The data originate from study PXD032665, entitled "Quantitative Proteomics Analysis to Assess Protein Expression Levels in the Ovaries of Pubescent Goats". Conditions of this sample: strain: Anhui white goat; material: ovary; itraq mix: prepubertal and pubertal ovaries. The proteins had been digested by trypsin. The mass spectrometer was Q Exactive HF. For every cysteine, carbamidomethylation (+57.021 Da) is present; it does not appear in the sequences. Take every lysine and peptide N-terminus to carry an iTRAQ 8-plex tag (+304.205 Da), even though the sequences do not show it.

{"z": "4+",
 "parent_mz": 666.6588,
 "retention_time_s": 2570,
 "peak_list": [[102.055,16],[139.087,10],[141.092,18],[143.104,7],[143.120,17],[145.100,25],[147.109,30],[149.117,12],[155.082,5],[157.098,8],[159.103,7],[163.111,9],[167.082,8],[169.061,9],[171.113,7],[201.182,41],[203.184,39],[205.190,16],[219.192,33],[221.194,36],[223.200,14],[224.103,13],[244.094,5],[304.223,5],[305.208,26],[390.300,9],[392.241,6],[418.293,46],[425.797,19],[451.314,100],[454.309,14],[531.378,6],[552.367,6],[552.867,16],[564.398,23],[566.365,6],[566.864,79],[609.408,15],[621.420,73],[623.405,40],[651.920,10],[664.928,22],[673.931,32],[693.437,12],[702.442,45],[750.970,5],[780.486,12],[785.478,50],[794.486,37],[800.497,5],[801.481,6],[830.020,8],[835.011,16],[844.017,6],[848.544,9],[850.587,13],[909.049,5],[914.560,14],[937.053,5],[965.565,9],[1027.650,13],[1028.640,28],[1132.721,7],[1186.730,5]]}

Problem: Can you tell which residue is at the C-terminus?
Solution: Lysine, symbol K.

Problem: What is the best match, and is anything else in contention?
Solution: LKGPQITGPSVEGGLGLK
Chance of being right: 0.99

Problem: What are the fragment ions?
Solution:
102.055 → imm. E
155.082 → internal GP
171.113 → internal GL
305.208 → tag ion
390.300 → a1
418.293 → b1
425.797 → b2²⁺
451.314 → y1
454.309 → b3²⁺
564.398 → y2
566.864 → b5²⁺
621.420 → y3
623.405 → b6²⁺
664.928 → b7-H2O²⁺
673.931 → b7²⁺
693.437 → b8-H2O²⁺
702.442 → b8²⁺
750.970 → b9²⁺
785.478 → b10-H2O²⁺
794.486 → b10²⁺
835.011 → b11-H2O²⁺
844.017 → b11²⁺
848.544 → y6
850.587 → b2
937.053 → b13²⁺
965.565 → b14²⁺
1132.721 → b5

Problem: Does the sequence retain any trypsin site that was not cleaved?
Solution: Uncut after K2; total 1.

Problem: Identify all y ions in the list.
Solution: y1, y2, y3 and y6.

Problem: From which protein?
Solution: AHNAK nucleoprotein (AHNAK, A0A452EQJ4), residues 316 to 333.